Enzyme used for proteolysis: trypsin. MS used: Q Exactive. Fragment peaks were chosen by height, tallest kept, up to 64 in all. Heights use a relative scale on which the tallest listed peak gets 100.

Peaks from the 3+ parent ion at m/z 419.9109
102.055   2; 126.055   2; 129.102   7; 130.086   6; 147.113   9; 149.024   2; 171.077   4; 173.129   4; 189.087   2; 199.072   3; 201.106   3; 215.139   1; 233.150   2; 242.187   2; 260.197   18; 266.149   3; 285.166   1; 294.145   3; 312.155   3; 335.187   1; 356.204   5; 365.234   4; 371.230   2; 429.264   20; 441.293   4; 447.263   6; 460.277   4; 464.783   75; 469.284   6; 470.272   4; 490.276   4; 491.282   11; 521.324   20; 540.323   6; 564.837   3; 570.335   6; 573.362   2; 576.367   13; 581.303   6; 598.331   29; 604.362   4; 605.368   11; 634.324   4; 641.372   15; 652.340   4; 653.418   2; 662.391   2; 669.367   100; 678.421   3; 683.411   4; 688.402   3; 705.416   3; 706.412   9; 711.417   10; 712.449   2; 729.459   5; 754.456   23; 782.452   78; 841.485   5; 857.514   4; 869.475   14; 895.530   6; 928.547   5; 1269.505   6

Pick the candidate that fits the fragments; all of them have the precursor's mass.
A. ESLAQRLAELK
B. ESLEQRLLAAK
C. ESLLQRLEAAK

Answer: A
Matched b and y ions: 13 for A, 5 for B and 5 for C.

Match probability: 99%
What each peak is: 102.055 = a1, 129.102 = y1-H2O, 130.086 = y1-NH3, 147.113 = y1, 189.087 = a2, 199.072 = b2-H2O, 242.187 = y2-H2O, 260.197 = y2, 312.155 = b3-H2O, 356.204 = int(AQR), 365.234 = y6 2+, 371.230 = y3-H2O, 429.264 = y7 2+, 460.277 = y4, 464.783 = y8 2+, 470.272 = int(RLAE), 521.324 = y9 2+, 564.837 = y10 2+, 573.362 = y5, 729.459 = y6, 841.485 = a8, 857.514 = y7, 869.475 = b8, 928.547 = y8